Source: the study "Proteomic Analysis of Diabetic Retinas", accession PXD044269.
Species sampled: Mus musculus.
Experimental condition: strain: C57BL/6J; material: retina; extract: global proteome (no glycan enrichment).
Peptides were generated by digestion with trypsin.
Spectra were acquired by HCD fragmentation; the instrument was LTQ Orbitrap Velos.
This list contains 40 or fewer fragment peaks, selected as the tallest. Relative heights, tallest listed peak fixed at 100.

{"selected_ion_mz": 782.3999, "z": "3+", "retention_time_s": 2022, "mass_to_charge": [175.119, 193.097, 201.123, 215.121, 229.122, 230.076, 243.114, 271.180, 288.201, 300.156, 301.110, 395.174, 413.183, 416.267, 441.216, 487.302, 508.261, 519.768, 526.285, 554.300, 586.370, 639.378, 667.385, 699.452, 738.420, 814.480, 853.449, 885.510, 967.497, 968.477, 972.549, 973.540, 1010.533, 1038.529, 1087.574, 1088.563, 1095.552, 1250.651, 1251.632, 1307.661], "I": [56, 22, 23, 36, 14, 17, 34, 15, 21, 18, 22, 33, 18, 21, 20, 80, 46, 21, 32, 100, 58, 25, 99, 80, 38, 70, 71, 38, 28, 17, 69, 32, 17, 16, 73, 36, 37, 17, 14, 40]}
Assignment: M[Oxidation]LPT[Dehydrated]IIADNAGYDSADLVAQLR, probability 0.70 / M[Oxidation]LPTIIAD[Dehydrated]NAGYDSADLVAQLR, probability 0.10
The peaks do not settle the modification site.
Fragment assignments (best match): [(175.12, "y1"), (288.20, "y2"), (487.30, "y4"), (586.37, "y5"), (699.45, "y6"), (814.48, "y7"), (885.51, "y8"), (972.55, "y9"), (1087.57, "y10"), (1307.66, "y12"), (441.22, "b4"), (554.30, "b5"), (667.39, "b6"), (738.42, "b7"), (853.45, "b8"), (967.50, "b9"), (1038.53, "b10"), (1095.55, "b11"), (271.18, "y2-NH3"), (243.11, "b2-H2O"), (1010.53, "a10"), (230.08, "DN internal"), (300.16, "IAD internal")]